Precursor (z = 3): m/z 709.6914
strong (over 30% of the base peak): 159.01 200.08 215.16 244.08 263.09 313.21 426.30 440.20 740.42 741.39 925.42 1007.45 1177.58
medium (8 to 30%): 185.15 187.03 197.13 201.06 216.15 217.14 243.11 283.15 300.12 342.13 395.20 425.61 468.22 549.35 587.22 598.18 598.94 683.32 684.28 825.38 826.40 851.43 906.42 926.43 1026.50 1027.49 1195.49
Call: no reliable match
Measured neutral mass: 2126.052 Da

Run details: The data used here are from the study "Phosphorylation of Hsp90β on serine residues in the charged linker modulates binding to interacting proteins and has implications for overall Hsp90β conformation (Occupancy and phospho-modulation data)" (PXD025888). The sample derives from Homo sapiens. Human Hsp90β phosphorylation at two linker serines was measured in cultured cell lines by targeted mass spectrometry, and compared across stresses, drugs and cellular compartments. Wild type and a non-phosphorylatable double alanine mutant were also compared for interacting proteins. Recorded on Orbitrap Fusion. Fragment tolerance: 0.5 m/z.